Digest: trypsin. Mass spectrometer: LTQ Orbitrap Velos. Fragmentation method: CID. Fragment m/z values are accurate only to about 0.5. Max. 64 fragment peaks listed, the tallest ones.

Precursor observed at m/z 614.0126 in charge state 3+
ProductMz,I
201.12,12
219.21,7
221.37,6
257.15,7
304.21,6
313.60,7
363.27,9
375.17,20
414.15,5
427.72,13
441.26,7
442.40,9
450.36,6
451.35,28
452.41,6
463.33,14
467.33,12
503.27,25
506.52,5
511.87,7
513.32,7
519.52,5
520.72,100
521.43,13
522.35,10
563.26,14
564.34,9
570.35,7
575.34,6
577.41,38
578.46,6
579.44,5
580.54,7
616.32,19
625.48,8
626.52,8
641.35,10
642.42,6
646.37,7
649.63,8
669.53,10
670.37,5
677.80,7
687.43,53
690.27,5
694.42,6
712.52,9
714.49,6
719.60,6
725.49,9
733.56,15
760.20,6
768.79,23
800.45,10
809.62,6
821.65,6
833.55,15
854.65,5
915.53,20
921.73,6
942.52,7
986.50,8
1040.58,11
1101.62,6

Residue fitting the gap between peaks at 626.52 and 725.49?
That is a gap of 98.97, so it matches valine (V) (residue mass 99.07).

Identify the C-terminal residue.
Arginine (R)

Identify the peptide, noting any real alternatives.
1) [iTRAQ8plex]-HALVEADIAIQAER - 0.99

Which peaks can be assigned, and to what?
520.72: b(7)++, 687.43: y(6), 577.41: b(8)++, 503.27: y(4), 768.79: b(12)++, 375.17: y(3), 915.53: y(8), 616.32: y(5), 733.56: b(11)++, 833.55: b(13)++, 463.33: b(6)++, 427.72: b(5)++, 1040.58: b(7), 669.53: b(10)++, 800.45: y(7), 363.27: b(4)++, 725.49: b(4), 442.40: b(1), 626.52: b(3), 986.50: y(9), 513.32: b(2), 257.15: b(2)++, 304.21: y(2), 854.65: b(5)

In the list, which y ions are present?
y2, y3, y4, y5, y6, y7, y8 and y9.

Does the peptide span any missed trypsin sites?
No, none.

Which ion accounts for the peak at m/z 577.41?
Peak m/z 577.41 -> b(8)++: the first 8 residues (HALVEADI), charge 2+.

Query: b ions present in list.
b1, b2, b3, b4, b5, b6, b7, b8, b10, b11, b12 and b13.